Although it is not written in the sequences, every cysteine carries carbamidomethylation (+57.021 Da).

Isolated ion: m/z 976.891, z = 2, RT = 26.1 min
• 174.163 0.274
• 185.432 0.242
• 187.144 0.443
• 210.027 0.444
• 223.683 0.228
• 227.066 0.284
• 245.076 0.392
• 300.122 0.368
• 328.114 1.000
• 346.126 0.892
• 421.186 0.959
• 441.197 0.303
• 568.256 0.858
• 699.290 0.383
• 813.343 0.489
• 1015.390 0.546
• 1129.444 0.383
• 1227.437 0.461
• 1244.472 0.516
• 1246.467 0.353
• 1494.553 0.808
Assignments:
| m/z | ion |
|---|---|
| 328.11 | b3-H2O |
| 421.19 | y3 |
| 346.13 | b3 |
| 568.26 | y4 |
| 1494.55 | y12 |
| 1015.39 | y8 |
| 1244.47 | y10 |
| 813.34 | y6 |
| 1227.44 | y10-NH3 |
| 245.08 | b2 |
| 699.29 | y5 |
| 1129.44 | y9 |
| 441.20 | b4-H2O |
| 227.07 | b2-H2O |
Proposed peptide: EDTLSYDNSDNMFCNK, confident
Molecular formula: C79H117N21O33S2; Calculated mass: 1951.7564 Da; Share of listed intensity explained: 78%; Neutral mass: 1951.767 Da

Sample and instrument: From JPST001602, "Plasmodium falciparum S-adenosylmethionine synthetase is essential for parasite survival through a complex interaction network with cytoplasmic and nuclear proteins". Sample conditions: organism: Plasmodium falciparum; strain: NF54; extract: streptavidin pull-down of biotinylated proteins; method: nanoLC-MS/MS Orbitrap Exploris 480 DDA positive mode. Protein digestion was performed with trypsin. Fragmented by HCD.